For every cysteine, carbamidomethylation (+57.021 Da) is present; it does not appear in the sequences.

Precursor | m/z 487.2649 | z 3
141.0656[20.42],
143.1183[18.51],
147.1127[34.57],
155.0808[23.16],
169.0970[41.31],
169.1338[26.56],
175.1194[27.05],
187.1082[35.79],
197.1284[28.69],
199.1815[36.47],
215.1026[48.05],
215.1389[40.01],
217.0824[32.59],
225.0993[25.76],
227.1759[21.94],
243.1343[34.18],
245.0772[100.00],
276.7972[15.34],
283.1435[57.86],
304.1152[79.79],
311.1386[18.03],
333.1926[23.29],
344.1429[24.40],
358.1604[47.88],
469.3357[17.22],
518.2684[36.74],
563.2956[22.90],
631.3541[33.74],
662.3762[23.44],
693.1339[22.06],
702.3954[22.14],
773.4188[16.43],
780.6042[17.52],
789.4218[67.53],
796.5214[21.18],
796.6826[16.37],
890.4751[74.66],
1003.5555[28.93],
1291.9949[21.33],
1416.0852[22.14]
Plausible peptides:
#1 VDELITSAISHFK (very strong)
Modified residues: none; Molecular formula: C66H106N16O21; Mass error: +0.7 ppm; Explained intensity: 34%; Bond coverage: 9 of 12; Source protein: Interferon-induced protein with tetratricopeptide repeats 5 (IFIT5, Q17QZ9); Species: Bos taurus; Measured neutral mass: 1458.773 Da; Residues whose order the peaks leave open: V1-D2, S10-F12
Assigned peaks: 890.4751: y8, 789.4218: y7, 215.1026: b2, 358.1604: internal DEL, 518.2684: y4, 187.1082: a2, 147.1127: y1, 631.3541: y5, 1003.5555: y9, 344.1429: b3, 702.3954: y6

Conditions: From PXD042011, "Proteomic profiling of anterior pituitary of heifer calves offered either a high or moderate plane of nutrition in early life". The material is from Bos taurus. Recorded for this sample: material: anterior pituitary; time: 21 weeks of age. The digesting enzyme was trypsin. Peptides were fragmented with HCD and the spectra were recorded on Q Exactive HF.